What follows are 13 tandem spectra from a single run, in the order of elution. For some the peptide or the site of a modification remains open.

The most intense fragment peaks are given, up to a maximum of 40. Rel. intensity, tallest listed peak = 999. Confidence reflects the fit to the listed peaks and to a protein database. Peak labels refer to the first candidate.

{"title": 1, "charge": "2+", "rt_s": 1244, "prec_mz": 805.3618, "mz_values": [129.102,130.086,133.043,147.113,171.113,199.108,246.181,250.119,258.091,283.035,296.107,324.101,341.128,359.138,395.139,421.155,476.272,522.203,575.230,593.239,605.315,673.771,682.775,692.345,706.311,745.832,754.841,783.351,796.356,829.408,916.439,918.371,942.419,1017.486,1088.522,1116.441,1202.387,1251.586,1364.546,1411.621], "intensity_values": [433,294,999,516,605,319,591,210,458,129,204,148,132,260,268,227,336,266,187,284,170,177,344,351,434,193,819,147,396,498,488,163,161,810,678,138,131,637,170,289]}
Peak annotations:
mz,ion
147.113,y1 +K
246.181,y2 +V
476.272,y4 +TE
605.315,y5 +E
692.345,y6 +S
829.408,y7 +H
916.439,y8 +S
1017.486,y9 +T
1088.522,y10 +A
1251.586,y11 +Y
1411.621,y12 +C[Carbamidomethyl]
706.311,y12^2
754.841,y13^2 +P
199.108,b2 +TP
359.138,b3 +C[Carbamidomethyl]
522.203,b4 +Y
593.239,b5 +A
918.371,b8 +TSH
1364.546,b12
682.775,b12^2
129.102,y1-H2O
130.086,y1-NH3
745.832,y13-H2O^2
341.128,b3-H2O
575.230,b5-H2O
1116.441,b10-H2O
673.771,b12-H2O^2
171.113,a2
796.356,p-H2O^2
258.091,int(PC[Carbamidomethyl])
296.107,int(C[Carbamidomethyl]Y-CO)
324.101,int(C[Carbamidomethyl]Y)
395.139,int(C[Carbamidomethyl]YA)
421.155,int(PC[Carbamidomethyl]Y)
133.043,imm C(cam)
Peptide matches: {"TPC[Carbamidomethyl]YATSHSETEVK": "75%"}

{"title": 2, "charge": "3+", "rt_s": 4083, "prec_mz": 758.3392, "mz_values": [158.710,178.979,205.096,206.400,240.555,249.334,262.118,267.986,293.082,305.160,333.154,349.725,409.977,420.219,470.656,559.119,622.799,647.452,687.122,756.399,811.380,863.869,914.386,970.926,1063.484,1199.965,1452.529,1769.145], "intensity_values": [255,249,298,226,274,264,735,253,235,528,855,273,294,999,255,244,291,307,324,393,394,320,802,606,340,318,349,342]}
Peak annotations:
mz,ion
420.219,y4
863.869,y16^2
914.386,y17^2 +T
970.926,y18^2 +I
205.096,b2 +FG
262.118,b3 +G
333.154,b4 +A
305.160,a4
Peptide matches: {"FGGAITNDVDDRSN[Deamidated]GAFDGSTR": "65%", "FGGAITN[Deamidated]DVDDRSNGAFDGSTR": "15%"}
Protein's organism: Sparus aurata

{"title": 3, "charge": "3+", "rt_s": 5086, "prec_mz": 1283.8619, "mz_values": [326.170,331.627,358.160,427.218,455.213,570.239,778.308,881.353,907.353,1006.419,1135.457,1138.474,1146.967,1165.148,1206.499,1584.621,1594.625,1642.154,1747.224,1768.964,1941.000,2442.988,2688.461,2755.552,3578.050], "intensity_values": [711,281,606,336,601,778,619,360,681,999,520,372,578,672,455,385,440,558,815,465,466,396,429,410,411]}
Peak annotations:
mz,ion
778.308,y6
907.353,y7 +E
1006.419,y8 +V
1135.457,y9 +E
1206.499,y10 +A
1146.967,y19^2
358.160,b3 +VEE
455.213,b4 +P
427.218,a4
326.170,int(PID)
570.239,int(PIDED)
Peptide matches: {"VEEPIDEDAEATEEPEKETDEEEAEVEEEEEDK": "90%"}
Mods: none
Elemental formula: C156H237N35O78
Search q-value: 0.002
Order taken from the database: V1-E3, I5-E14, P15-E23, E28-K33

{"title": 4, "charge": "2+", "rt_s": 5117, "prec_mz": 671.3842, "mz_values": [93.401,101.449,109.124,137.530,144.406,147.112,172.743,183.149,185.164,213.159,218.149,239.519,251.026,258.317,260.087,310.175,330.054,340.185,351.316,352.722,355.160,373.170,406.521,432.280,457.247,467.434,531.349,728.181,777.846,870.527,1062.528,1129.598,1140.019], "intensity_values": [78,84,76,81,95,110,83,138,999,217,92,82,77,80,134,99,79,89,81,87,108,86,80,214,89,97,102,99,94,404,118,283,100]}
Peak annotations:
mz,ion
147.112,y1 +K
218.149,y2 +A
432.280,y4 +TL
531.349,y5 +V
870.527,y8 +PIE
1129.598,y11 +DGS
213.159,b2 +LV
310.175,b3-H2O
185.164,a2
260.087,int(DGS)
340.185,int(PIE)
Peptide matches: {"LVDGSPIEVTLAK": "99%"}
Mods: none
Elemental formula: C60H104N14O20
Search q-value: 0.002
Protein's organism: Sparus aurata
Order taken from the database: L1-V2, D3-S5, P6-E8, T10-L11

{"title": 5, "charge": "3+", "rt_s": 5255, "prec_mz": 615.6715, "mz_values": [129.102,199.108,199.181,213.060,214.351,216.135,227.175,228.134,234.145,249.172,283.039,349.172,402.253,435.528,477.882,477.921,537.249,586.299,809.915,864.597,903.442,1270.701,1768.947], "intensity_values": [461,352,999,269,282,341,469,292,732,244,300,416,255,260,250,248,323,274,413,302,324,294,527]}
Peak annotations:
mz,ion
234.145,y2 +SK
349.172,y3 +N[Deamidated]
537.249,y5 +ST
809.915,y14^2
227.175,b2 +II
129.102,y1-H2O
216.135,y2-H2O
199.181,a2
Peptide matches: {"IIVDELRQEVISTN[Deamidated]SK": "90%"}
Mods: deamidation on N14
Elemental formula: C79H137N21O29
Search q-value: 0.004
Protein's organism: Sparus aurata
Order taken from the database: V3-I11, S12-T13, S15-K16

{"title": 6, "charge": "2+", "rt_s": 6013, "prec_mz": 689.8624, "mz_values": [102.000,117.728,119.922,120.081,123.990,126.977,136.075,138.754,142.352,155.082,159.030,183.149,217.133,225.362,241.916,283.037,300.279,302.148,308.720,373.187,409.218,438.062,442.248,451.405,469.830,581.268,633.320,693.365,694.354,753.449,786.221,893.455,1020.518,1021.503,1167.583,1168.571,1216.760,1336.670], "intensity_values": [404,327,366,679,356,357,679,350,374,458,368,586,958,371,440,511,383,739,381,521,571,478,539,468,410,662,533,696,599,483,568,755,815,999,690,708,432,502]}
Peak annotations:
mz,ion
409.218,y3 +SFR
581.268,y5 +GN[Deamidated]
694.354,y6 +I
893.455,y8 +AQ
1021.503,y10 +GA
1168.571,y11 +F
633.320,y12^2 +P
183.149,a2
302.148,int(PFG)
373.187,int(PFGA)
120.081,imm F
Peptide matches: {"LPFGAAQIGN[Deamidated]SFR": "98%"}
Mods: deamidation on N10
Elemental formula: C63H95N17O18
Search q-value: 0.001
Protein's organism: Sparus aurata
Order taken from the database: G4-A5, A6-Q7, G9-N10, S11-R13

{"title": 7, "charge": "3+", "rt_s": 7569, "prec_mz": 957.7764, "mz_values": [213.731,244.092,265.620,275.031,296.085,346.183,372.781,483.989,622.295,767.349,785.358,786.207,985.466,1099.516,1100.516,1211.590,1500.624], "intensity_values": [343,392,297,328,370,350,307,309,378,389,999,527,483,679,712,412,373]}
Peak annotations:
mz,ion
346.183,y3 +GNR
622.295,y5 +FE
785.358,y6 +Y
985.466,y8 +SL
1099.516,y9 +N
244.092,b3 +GDA
767.349,b7
1100.516,y9 13C
Peptide matches: {"GDAVTWHLSGMGTETDINSLYFEGNR via the M+1 peak": "90%"}
Mods: none
Elemental formula: C124H184N34O43S
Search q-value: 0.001
Protein's organism: Sparus aurata
Order taken from the database: G1-A3, V4-H7, L8-I17, S19-L20, F22-E23, G24-R26

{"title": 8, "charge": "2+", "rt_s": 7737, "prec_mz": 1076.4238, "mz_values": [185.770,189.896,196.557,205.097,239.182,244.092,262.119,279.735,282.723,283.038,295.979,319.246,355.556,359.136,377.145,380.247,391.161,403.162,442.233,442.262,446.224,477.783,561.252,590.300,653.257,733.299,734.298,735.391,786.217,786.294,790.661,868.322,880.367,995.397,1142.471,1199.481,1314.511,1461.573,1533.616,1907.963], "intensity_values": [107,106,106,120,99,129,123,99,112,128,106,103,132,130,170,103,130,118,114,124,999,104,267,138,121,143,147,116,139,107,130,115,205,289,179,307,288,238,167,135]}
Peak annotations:
mz,ion
446.224,y4
561.252,y5 +D
733.299,y7 +GD
880.367,y8 +F
995.397,y9 +D
1142.471,y10 +F
1199.481,y11 +G
1314.511,y12 +D
1461.573,y13 +F
205.097,b2 +FG
262.119,b3 +G
377.145,b4 +D
359.136,b4-H2O
244.092,int(GDA)
391.161,int(GDAF)
Peptide matches: {"FGGDAGDAFDGFDFGDDPSDK": "99%"}
Mods: none
Elemental formula: C94H122N22O37
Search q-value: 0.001
Protein's organism: Sparus aurata
Order taken from the database: F1-G2, A5-A8, G15-D16, P18-K21

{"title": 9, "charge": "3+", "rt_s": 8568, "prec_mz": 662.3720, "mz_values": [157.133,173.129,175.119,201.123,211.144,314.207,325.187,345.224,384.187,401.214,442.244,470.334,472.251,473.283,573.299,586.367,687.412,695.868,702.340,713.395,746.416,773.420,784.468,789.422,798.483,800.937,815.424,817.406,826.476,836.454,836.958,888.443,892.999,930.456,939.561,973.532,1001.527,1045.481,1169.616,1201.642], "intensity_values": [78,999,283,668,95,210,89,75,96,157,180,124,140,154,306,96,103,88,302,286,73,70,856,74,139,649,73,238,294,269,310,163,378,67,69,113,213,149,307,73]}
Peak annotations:
mz,ion
175.119,y1 +R
345.224,y3 +AV
473.283,y4 +Q
586.367,y5 +I
687.412,y6 +T
784.468,y7 +P
695.868,y12^2
800.937,y14^2 +PL
836.454,y15^2 +A
892.999,y16^2 +L
201.123,b2 +SL
314.207,b3 +L
973.532,b9
1201.642,b11 +ID
573.299,y10-H2O^2
173.129,a2
211.144,int(PL)
325.187,int(PLN)
836.958,y15^2 13C
Peptide matches: {"SLLAPLNLEIDPTIQAVR + a sodium ion in place of a proton (+21.982 Da) (site open)": "90%"}

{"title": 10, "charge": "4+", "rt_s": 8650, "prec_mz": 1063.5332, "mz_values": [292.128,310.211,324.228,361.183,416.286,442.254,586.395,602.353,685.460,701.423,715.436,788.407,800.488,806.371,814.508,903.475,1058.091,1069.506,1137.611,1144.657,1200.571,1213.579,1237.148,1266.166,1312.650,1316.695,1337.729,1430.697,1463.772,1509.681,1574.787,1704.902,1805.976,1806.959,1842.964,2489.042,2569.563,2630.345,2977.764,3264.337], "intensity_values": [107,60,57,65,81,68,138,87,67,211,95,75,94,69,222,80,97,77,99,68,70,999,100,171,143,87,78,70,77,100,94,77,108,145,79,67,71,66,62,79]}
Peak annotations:
mz,ion
416.286,y4
586.395,y6 +GL
685.460,y7 +V
800.488,y8 +D
1144.657,y11 +TKD
1316.695,y13 +GD
1463.772,y14 +F
1704.902,y16 +IQ
1805.976,y17 +T
903.475,y17^2
1058.091,y20^2 +PLV
1237.148,y23^2 +PTC[Carbamidomethyl]
1200.571,b10
1574.787,y15-NH3
1069.506,b9-NH3
310.211,int(PLV)
Peptide matches: {"DIQNTQC[Carbamidomethyl]LLNVEYQGPTC[Carbamidomethyl]PLVTIQFGDTKDDVGLGLVK via the M+2 peak": "55%", "DIQNTQC[Carbamidomethyl]LLNVEYQ[Deamidated]GPTC[Carbamidomethyl]PLVTIQFGDTKDDVGLGLVK via the M+1 peak": "10%", "DIQN[Deamidated]TQC[Carbamidomethyl]LLNVEYQGPTC[Carbamidomethyl]PLVTIQFGDTKDDVGLGLVK via the M+1 peak": "10%", "DIQNTQC[Carbamidomethyl]LLN[Deamidated]VEYQGPTC[Carbamidomethyl]PLVTIQFGDTKDDVGLGLVK via the M+1 peak": "5%"}
Protein's organism: Sparus aurata

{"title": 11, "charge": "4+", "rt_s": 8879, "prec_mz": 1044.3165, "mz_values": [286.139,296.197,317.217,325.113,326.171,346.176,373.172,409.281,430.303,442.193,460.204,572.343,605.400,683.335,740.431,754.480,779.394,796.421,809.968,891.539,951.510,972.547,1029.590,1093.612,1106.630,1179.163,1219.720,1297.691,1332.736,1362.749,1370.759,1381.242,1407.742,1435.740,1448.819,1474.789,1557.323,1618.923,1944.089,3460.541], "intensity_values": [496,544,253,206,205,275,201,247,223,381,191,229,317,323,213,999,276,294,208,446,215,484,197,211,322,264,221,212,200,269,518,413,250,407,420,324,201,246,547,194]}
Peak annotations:
mz,ion
317.217,y3 +GLK
430.303,y4 +L
754.480,y7 +PNI
891.539,y8 +H
1106.630,y10 +SQ
1219.720,y11 +L
1448.819,y13 +TQ
1618.923,y15 +AV
809.968,y15^2
1944.089,y18 +PLD
972.547,y18^2
1381.242,y26^2
286.139,b3 +VAD
373.172,b4 +S
460.204,b5 +S
951.510,b10
442.193,b5-H2O
296.197,int(VPV)
326.171,int(PLD)
409.281,int(PVVL)
572.343,int(PVVLY)
605.400,int(PVPVVL)
Peptide matches: {"VADSSPVPVVLYSVPANTGLELPLDAVTQLSQHPNILGLK with a sodium ion in place of a proton (+21.982 Da) (unlocalised)": "40%"}

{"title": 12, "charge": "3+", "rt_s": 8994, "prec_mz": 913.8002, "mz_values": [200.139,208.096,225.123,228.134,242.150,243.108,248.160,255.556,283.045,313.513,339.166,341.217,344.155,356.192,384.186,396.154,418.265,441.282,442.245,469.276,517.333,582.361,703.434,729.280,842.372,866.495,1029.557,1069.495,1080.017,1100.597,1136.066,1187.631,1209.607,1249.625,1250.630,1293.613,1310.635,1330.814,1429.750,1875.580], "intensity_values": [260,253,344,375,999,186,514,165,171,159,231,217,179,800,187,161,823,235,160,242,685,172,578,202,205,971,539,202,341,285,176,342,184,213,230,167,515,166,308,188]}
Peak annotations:
mz,ion
248.160,y2 +TK
418.265,y4 +GL
517.333,y5 +V
703.434,y7 +SV
866.495,y8 +Y
1029.557,y9 +Y
1100.597,y10 +A
1187.631,y11 +S
1429.750,y13 +LE
1136.066,y20^2
1249.625,y22^2 +NL
242.150,b2 +LQ
356.192,b3 +N
469.276,b4 +L
582.361,b5 +L
1310.635,b11
225.123,b2-NH3
339.166,b3-NH3
1293.613,b11-NH3
441.282,a4
200.139,int(NL-CO)
228.134,int(NL)
243.108,int(QN)
341.217,int(NLL)
344.155,int(SQQ)
Peptide matches: {"LQNLLSQQFTDLESAYYSVVGLTK, carrying a sodium ion in place of a proton (+21.982 Da) at an undetermined site": "90%"}
Protein's organism: Sparus aurata

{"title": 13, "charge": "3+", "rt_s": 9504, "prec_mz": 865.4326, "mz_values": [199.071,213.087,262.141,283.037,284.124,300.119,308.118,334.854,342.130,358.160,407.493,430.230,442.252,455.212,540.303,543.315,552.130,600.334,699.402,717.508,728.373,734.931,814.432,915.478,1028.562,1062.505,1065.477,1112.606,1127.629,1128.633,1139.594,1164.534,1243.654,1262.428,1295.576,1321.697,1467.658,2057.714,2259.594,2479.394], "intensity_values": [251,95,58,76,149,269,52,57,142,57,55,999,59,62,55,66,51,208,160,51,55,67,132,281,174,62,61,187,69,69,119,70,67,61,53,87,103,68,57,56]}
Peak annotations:
mz,ion
262.141,y2 +DK
430.230,y4 +PA
543.315,y5 +L
600.334,y6 +G
699.402,y7 +V
814.432,y8 +D
915.478,y9 +T
1028.562,y10 +L
1127.629,y11 +V
1065.477,b10
1164.534,b11 +V
1295.576,b12 +M
1467.658,b14 +TA
213.087,int(PD)
284.124,int(PAD)
342.130,int(PDE)
358.160,int(DEL)
455.212,int(PDEL)
1128.633,y11 13C
Peptide matches: {"DTTPDELLSAVMTAVLTDVGLPADK with a sodium ion in place of a proton (+21.982 Da); the site is not settled": "90%"}
Protein's organism: Sparus aurata

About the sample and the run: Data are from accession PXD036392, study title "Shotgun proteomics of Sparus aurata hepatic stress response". The sample material stems from Sparus aurata. Conditions of this sample: material: liver; trial: net handling; time: 45 days. The protein sample was treated with trypsin for digestion. The instrument was Q Exactive.